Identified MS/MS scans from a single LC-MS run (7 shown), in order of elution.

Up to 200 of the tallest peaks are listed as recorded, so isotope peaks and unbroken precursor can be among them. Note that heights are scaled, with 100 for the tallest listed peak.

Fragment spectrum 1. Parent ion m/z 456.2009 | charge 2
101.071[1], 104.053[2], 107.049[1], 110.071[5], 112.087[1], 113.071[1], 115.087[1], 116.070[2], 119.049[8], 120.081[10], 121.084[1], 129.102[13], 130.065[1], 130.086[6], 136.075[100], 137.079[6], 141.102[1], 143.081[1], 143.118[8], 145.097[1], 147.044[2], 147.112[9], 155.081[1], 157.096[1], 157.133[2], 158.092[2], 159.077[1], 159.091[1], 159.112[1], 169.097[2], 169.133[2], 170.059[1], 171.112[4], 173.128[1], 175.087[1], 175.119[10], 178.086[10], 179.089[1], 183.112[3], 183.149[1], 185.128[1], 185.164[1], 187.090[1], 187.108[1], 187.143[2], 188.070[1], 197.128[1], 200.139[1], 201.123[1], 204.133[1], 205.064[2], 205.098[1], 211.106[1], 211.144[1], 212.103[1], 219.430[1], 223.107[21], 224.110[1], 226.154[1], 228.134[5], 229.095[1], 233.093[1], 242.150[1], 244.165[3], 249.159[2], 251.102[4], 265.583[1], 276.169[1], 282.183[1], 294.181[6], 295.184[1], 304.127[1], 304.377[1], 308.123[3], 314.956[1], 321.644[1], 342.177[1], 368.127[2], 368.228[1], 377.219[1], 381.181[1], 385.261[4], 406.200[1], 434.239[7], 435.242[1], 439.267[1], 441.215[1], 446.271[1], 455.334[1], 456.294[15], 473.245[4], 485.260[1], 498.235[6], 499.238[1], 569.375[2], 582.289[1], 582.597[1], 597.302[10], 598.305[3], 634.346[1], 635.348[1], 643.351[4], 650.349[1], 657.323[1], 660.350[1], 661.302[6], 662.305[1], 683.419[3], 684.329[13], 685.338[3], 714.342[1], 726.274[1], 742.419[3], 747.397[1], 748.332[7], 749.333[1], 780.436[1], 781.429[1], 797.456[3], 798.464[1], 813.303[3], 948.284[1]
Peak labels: 136.075 (Imm-Y), 223.107 (a2), 129.102 (y1-H2O), 684.329 (y6-CH4SO), 597.302 (y5-CH4SO), 120.081 (Imm-F), 147.112 (y1), 434.239 (y4-CH4SO), 748.332 (y6), 498.235 (y4), 294.181 (y2), 661.302 (y5), 130.086 (y1-NH3), 137.079 (Imm-Y isotope), 251.102 (b2), 308.123 (internal SYG), 598.305 (y5-CH4SO isotope), 685.338 (y6-CH4SO isotope), 368.127 (internal YGM[+15.9949]), 104.053 (Imm-M), 205.064 (internal GM[+15.9949]), 662.305 (y5 isotope), 441.215 (y3), 435.242 (y4-CH4SO isotope), 276.169 (y2-H2O), 224.110 (a2 isotope), 749.333 (y6 isotope), 233.093 (b2-H2O), 295.184 (y2 isotope), 377.219 (y3-CH4SO), 121.084 (Imm-F isotope), 499.238 (y4 isotope)
Candidates:
  YSYGM[+15.9949]FK | confident
Mods: oxidation on M5 | Precursor mass error: -2.5 ppm | Share of listed intensity explained: 60% | Bonds covered: 6 of 6 | Order not fixed by the main ion series: none

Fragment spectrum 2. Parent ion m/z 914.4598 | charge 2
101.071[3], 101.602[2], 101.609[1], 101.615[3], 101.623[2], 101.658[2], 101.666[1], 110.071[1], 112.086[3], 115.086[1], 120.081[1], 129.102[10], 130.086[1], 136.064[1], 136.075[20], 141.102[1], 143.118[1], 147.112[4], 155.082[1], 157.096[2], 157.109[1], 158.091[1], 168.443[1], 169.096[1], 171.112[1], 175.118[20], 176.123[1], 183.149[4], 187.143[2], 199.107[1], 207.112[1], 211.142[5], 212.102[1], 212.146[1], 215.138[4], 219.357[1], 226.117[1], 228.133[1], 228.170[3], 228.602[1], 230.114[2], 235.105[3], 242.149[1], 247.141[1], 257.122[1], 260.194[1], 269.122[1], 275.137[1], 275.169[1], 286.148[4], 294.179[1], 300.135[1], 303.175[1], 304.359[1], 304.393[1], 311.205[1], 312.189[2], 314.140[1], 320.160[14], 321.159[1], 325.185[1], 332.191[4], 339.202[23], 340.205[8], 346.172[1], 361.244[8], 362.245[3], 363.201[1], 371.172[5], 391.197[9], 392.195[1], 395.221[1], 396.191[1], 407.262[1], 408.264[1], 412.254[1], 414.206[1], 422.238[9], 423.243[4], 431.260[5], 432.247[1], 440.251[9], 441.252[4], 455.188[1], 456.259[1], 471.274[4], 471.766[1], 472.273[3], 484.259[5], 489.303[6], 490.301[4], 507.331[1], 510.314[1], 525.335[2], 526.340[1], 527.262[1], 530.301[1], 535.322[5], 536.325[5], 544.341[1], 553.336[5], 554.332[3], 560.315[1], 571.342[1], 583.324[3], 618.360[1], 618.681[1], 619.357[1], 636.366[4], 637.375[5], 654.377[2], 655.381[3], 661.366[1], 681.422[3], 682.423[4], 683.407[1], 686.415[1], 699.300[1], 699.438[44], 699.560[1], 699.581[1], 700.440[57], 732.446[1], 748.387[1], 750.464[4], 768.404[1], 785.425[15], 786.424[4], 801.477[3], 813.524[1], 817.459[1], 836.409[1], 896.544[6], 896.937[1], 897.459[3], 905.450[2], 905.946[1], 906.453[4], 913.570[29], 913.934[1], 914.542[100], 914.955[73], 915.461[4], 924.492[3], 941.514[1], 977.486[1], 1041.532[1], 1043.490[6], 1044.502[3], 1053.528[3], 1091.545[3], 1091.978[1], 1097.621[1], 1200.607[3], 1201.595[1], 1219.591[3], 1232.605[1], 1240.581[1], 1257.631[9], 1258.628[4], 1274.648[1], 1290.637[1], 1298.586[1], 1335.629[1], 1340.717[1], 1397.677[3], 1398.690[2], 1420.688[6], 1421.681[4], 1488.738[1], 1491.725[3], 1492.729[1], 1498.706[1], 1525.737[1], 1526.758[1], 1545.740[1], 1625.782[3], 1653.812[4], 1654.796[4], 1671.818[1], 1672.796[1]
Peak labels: 175.118 (y1), 136.075 (Imm-Y), 785.425 (y7), 320.160 (b3), 129.102 (a2), 1257.631 (y11-NH3), 391.197 (b4), 1043.490 (b9), 1420.688 (y12-NH3), 1653.812 (b15), 1421.681 (y12-NH3 isotope), 786.424 (y7 isotope), 1258.628 (y11-NH3 isotope), 286.148 (y2-NH3), 101.071 (Imm-Q), 1053.528 (y9-NH3), 1200.607 (y10-NH3), 1044.502 (b9 isotope), 1397.677 (b13), 924.492 (y8-NH3), 112.086 (Imm-R-NH3), 1491.725 (y13-NH3), 905.450 (p-H2O++), 1398.690 (b13 isotope), 157.096 (b2), 363.201 (a4), 120.081 (Imm-F), 768.404 (y7-NH3), 158.091 (y1-NH3), 1671.818 (y14), 1492.729 (y13-NH3 isotope), 530.301 (y4), 1525.737 (b14), 905.946 (p-H2O++ isotope), 303.175 (y2), 941.514 (y8), 414.206 (y3-NH3), 836.409 (y14++), 1274.648 (y11), 157.109 (y1-H2O), 176.123 (y1 isotope), 455.188 (internal YAYG)
Candidates:
  GVYAYGFERPSAVQQR | confident
Mods: none | Precursor mass error: -0.7 ppm | Share of listed intensity explained: 23% | Bonds covered: 10 of 15 | Order not fixed by the main ion series: G1-V2, G6-E8, P10-A12

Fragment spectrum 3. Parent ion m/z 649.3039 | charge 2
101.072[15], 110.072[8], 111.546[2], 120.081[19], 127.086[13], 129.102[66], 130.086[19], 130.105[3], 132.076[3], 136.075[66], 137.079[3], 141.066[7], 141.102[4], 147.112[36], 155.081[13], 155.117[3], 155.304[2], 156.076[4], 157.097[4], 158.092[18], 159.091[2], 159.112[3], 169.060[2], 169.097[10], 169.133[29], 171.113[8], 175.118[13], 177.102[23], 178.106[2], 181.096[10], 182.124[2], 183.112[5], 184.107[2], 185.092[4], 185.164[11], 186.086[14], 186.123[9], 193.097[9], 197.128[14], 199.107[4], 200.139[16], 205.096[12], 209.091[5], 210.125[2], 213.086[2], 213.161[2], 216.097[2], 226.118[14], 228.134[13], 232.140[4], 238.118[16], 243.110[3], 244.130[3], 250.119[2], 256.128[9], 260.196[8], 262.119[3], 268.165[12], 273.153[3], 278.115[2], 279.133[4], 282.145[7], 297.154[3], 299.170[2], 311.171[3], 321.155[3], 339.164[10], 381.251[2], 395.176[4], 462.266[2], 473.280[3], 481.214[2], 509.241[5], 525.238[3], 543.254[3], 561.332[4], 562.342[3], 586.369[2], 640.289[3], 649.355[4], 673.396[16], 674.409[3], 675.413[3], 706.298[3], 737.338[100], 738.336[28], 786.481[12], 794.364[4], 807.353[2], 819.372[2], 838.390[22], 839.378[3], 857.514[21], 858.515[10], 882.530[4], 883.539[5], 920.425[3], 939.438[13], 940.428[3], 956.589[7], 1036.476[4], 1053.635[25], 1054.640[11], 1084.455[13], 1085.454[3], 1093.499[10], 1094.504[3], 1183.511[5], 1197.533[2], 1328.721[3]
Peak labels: 737.338 (y6), 136.075 (Imm-Y), 738.336 (y6 isotope), 177.102 (a2), 838.390 (y7), 120.081 (Imm-F), 158.092 (y1-NH3), 238.118 (internal GPT-H2O), 175.118 (y1), 939.438 (y8), 205.096 (b2), 1093.499 (y10), 256.128 (internal GPT), 509.241 (y4), 232.140 (y2), 1036.476 (y9), 262.119 (b3), 543.254 (b6-H2O), 137.079 (Imm-Y isotope), 1094.504 (y10 isotope), 640.289 (y5), 178.106 (a2 isotope)
Candidates:
  GFGPTTPMNYGR | confident
Mods: none | Precursor mass error: +0.9 ppm | Share of listed intensity explained: 37% | Bonds covered: 9 of 11 | Order not fixed by the main ion series: G1-F2, N9-Y10

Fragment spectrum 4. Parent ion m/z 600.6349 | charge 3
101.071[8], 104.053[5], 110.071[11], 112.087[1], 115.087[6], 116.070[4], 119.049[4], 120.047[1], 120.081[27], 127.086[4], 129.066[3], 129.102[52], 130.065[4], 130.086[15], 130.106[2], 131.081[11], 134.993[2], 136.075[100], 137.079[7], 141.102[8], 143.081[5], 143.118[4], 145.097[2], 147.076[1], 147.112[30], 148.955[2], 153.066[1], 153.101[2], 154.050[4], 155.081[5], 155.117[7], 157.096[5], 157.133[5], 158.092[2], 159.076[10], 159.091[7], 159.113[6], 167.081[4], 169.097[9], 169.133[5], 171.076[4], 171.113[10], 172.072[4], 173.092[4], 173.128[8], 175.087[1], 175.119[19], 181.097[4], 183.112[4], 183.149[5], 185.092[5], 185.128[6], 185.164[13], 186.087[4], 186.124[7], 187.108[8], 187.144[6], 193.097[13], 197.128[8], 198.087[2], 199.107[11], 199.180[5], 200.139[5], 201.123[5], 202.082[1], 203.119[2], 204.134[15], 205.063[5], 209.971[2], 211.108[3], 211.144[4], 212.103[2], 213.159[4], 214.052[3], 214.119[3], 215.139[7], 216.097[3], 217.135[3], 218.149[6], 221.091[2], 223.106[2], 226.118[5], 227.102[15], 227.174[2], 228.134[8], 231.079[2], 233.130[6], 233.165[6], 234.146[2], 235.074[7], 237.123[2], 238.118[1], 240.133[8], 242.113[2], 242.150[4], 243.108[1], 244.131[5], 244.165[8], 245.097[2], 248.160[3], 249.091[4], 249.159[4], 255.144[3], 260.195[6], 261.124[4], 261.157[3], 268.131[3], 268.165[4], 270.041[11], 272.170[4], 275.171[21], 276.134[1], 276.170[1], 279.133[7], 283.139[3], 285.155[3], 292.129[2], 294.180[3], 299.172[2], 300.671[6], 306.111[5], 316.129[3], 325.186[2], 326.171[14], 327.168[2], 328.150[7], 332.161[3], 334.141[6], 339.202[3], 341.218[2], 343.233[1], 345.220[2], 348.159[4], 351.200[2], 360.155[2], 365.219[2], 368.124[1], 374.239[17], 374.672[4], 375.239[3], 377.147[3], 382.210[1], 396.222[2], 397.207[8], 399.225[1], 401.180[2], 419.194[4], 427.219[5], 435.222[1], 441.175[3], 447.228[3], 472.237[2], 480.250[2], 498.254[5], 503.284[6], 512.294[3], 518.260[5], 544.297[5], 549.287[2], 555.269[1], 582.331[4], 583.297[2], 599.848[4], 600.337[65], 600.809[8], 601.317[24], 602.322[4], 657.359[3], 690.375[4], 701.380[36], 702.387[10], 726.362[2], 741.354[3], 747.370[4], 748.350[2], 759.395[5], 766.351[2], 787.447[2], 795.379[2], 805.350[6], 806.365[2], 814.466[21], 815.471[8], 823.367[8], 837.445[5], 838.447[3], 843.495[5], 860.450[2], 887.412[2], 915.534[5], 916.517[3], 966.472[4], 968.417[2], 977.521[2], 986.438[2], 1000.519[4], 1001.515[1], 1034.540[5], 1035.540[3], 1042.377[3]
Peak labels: 136.075 (Imm-Y), 129.102 (y1-H2O), 701.380 (y7), 147.112 (y1), 275.171 (y3), 814.466 (y8), 374.239 (y4), 204.134 (y2), 130.086 (y1-NH3), 326.171 (internal PEV), 702.387 (y7 isotope), 169.097 (b2-H2O), 397.207 (internal PEVA), 815.471 (y8 isotope), 823.367 (b8), 228.134 (internal VAG), 187.108 (b2), 328.150 (internal TPE), 137.079 (Imm-Y isotope), 186.124 (y2-H2O), 334.141 (b3), 503.284 (y5), 300.671 (y6++), 159.113 (a2), 805.350 (b8-H2O), 104.053 (Imm-M), 306.111 (internal TM[+15.9949]G), 427.219 (internal TPEV), 518.260 (b5), 1034.540 (y10), 348.159 (internal SM[+15.9949]L), 419.194 (internal SM[+15.9949]LA), 1035.540 (y10 isotope), 375.239 (y4 isotope), 447.228 (b4), 377.147 (internal ATM[+15.9949]G), 332.161 (internal M[+15.9949]LA), 316.129 (b3-H2O), 130.106 (y1-H2O isotope), 977.521 (y9), 986.438 (b9), 766.351 (b7), 968.417 (b9-H2O), 399.225 (y8-NH3++), 435.222 (internal GYIT), 368.124 (internal M[+15.9949]GY)
Candidates:
  VSM[+15.9949]LATM[+15.9949]GYITPEVAGK | confident
Mods: oxidation on M3 and oxidation on M7 | Precursor mass error: -0.9 ppm | Share of listed intensity explained: 40% | Bonds covered: 14 of 16 | Order not fixed by the main ion series: V1-S2, T6-M7

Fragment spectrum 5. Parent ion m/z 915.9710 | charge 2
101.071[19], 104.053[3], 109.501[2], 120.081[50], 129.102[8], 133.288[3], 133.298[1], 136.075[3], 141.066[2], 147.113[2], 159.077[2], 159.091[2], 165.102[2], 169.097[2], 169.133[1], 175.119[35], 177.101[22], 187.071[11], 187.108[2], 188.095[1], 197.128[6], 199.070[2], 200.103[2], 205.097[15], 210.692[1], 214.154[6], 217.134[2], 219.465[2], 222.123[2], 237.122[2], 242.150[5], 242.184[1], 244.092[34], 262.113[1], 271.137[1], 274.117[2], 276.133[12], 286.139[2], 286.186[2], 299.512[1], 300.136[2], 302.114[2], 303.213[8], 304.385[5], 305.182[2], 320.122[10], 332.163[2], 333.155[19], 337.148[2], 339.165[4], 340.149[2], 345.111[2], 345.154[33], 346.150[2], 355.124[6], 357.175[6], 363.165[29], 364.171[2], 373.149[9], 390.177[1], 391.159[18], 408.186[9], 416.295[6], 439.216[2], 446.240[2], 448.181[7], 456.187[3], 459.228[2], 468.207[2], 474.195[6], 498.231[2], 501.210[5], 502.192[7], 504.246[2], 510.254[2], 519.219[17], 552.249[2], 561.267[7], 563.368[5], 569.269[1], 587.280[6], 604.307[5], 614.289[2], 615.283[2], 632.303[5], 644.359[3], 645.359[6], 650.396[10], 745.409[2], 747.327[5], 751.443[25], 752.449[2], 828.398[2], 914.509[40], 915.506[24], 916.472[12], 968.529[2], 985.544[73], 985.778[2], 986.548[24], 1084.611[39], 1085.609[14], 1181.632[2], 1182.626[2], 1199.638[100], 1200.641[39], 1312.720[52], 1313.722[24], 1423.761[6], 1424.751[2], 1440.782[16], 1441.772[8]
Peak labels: 1199.638 (y10), 985.544 (y8), 1312.720 (y11), 120.081 (Imm-F), 1084.611 (y9), 1200.641 (y10 isotope), 175.119 (y1), 244.092 (b3), 363.165 (a4), 751.443 (y6), 1313.722 (y11 isotope), 986.548 (y8 isotope), 177.101 (internal GF-CO), 333.155 (internal GFQ), 101.071 (Imm-Q), 391.159 (b4), 519.219 (b5), 1440.782 (y12), 205.097 (internal GF), 1085.609 (y9 isotope), 276.133 (internal FQ), 187.071 (b2), 650.396 (y5), 320.122 (internal DGF), 373.149 (b4-H2O), 303.213 (y2), 448.181 (internal DGFQ), 502.192 (b5-NH3), 416.295 (y3), 1423.761 (y12-NH3), 357.175 (internal QID), 214.154 (internal QI-CO), 747.327 (b7), 632.303 (b6), 563.368 (y4), 501.210 (b5-H2O), 242.150 (internal QI), 604.307 (a6), 136.075 (Imm-Y), 446.240 (internal GFQI), 1181.632 (y10-H2O), 752.449 (y6 isotope), 1182.626 (y10-H2O isotope), 614.289 (b6-H2O), 159.077 (a2), 286.139 (internal DVA), 286.186 (y2-NH3), 504.246 (internal FQID), 364.171 (a4 isotope), 242.184 (internal LK)
Candidates:
  ADGFQIDVAYTSFLKR | confident
Mods: none | Precursor mass error: -2.0 ppm | Share of listed intensity explained: 75% | Bonds covered: 13 of 15 | Order not fixed by the main ion series: A1-D2, A9-Y10

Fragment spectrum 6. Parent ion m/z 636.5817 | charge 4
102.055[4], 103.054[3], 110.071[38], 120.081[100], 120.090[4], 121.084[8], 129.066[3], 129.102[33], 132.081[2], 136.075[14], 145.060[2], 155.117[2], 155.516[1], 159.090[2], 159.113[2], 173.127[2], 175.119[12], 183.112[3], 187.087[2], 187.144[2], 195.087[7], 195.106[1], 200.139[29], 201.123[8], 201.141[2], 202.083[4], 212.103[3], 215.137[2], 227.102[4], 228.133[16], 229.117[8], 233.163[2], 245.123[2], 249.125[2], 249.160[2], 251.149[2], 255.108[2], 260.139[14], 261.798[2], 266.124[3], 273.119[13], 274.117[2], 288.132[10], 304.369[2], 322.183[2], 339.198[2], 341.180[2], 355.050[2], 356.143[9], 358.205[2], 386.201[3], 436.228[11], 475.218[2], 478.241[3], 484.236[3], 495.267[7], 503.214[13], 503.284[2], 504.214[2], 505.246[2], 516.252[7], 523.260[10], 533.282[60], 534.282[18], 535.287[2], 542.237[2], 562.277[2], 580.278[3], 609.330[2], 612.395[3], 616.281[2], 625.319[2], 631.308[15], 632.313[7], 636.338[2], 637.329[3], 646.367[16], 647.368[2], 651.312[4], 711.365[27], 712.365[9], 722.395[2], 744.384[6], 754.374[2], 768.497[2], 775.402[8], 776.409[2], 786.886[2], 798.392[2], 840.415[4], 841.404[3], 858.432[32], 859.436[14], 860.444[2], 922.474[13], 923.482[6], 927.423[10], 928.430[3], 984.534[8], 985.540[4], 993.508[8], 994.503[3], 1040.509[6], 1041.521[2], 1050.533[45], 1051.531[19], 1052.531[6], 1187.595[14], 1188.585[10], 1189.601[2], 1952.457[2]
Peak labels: 120.081 (Imm-F), 533.282 (y4), 1050.533 (y9), 110.071 (Imm-H), 858.432 (b7), 200.139 (a2), 711.365 (b6), 1051.531 (y9 isotope), 534.282 (y4 isotope), 646.367 (y5), 228.133 (b2), 1187.595 (y10), 859.436 (b7 isotope), 273.119 (internal SGGA), 922.474 (y7), 503.214 (internal PEEF), 175.119 (y1), 436.228 (y3), 356.143 (internal PEE), 712.365 (b6 isotope), 993.508 (y8), 775.402 (y6), 121.084 (Imm-F isotope), 201.123 (internal IS), 516.252 (y4-NH3), 195.087 (internal HG), 1052.531 (y9 2nd isotope), 923.482 (y7 isotope), 102.055 (Imm-E), 227.102 (internal PE), 840.415 (b7-H2O), 202.083 (internal SGG), 841.404 (b7-NH3), 994.503 (y8 isotope), 484.236 (internal KPEE), 212.103 (internal PN), 266.124 (internal HGA), 129.066 (internal GA), 183.112 (internal IS-H2O), 173.127 (internal IS-CO), 535.287 (y4 2nd isotope), 504.214 (internal PEEF isotope), 201.141 (a2 isotope), 339.198 (b3-NH3), 145.060 (internal SG), 860.444 (b7 2nd isotope), 786.886 (y15++), 251.149 (internal LH), 647.368 (y5 isotope), 776.409 (y6 isotope), 322.183 (y2)
Candidates:
  NIKPEEFISGGALHGAFEIPNFR | confident
Mods: none | Precursor mass error: +0.3 ppm | Share of listed intensity explained: 71% | Bonds covered: 14 of 22 | Order not fixed by the main ion series: N1-I2, K3-E6, S9-L13

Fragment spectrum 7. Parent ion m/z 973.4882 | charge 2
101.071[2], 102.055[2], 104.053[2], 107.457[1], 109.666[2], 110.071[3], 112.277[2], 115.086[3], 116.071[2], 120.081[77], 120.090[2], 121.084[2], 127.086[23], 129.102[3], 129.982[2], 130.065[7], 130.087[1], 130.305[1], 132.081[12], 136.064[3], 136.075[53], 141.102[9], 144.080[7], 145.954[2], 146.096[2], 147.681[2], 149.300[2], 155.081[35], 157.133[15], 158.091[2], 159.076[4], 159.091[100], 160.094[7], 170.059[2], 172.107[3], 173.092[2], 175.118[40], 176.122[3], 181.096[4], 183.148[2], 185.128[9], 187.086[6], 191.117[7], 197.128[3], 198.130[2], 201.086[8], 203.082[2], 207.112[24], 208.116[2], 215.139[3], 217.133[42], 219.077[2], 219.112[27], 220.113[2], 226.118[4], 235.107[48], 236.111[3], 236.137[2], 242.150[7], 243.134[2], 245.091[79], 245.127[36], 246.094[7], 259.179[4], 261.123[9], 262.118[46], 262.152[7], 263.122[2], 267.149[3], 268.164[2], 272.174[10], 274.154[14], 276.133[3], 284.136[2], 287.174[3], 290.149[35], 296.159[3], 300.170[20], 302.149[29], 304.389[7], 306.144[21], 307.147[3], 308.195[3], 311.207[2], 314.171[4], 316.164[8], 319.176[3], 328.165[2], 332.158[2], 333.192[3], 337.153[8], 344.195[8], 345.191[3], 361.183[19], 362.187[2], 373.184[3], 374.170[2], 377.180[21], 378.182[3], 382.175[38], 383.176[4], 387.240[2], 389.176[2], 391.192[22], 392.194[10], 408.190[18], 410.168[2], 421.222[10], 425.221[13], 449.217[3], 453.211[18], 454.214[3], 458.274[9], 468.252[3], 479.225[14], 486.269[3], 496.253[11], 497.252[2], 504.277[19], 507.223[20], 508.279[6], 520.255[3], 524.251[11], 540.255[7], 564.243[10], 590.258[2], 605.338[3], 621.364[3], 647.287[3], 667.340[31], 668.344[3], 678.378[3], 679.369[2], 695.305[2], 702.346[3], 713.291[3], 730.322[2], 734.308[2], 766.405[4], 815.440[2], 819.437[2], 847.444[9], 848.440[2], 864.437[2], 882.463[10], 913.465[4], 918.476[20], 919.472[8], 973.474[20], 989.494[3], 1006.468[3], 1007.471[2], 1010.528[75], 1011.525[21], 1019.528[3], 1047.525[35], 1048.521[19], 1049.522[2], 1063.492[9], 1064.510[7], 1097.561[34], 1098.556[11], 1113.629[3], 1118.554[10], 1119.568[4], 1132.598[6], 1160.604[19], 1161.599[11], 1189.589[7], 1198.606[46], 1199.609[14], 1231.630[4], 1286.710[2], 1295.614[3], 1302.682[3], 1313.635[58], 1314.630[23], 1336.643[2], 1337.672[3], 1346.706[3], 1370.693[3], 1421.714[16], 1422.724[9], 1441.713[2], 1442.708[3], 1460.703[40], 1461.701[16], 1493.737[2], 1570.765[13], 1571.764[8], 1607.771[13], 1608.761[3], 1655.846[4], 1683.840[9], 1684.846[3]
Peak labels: 120.081 (Imm-F), 1010.528 (y8), 1313.635 (y11), 136.075 (Imm-Y), 1198.606 (y10), 175.118 (y1), 1460.703 (y12), 290.149 (y2), 1097.561 (y9), 667.340 (y5), 302.149 (internal GPF), 1314.630 (y11 isotope), 391.192 (y3), 1011.525 (y8 isotope), 507.223 (internal PFFD), 504.277 (y4), 1461.701 (y12 isotope), 157.133 (a2), 1199.609 (y10 isotope), 1607.771 (y13), 1098.556 (y9 isotope), 392.194 (internal PFF), 185.128 (b2), 458.274 (a5), 344.195 (internal PFV), 242.150 (b3), 766.405 (y6), 913.465 (y7), 1442.708 (b13), 1295.614 (y11-H2O), 668.344 (y5 isotope), 449.217 (internal GPFF), 1608.761 (y13 isotope), 486.269 (b5), 373.184 (y3-H2O), 176.122 (y1 isotope), 410.168 (internal FFD), 268.164 (internal LGP), 121.084 (Imm-F isotope), 158.091 (y1-NH3), 695.305 (internal PFFDTS), 332.158 (internal SPF), 374.170 (y3-NH3)
Candidates:
  ALGPFFDTSPFVYITDR | confident
Mods: none | Precursor mass error: -0.2 ppm | Share of listed intensity explained: 37% | Bonds covered: 15 of 16 | Order not fixed by the main ion series: A1-L2

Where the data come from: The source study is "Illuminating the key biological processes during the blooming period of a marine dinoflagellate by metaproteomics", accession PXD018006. This sample is of Prorocentrum donghaiense origin. Experimental condition: material: cells (field phytoplankton); setting: coastal sea, dinoflagellate bloom area; extract: tryptic peptides, high-pH reversed-phase fraction. Protease for the digest: trypsin. Mass spectrometer Q Exactive HF, fragmentation HCD.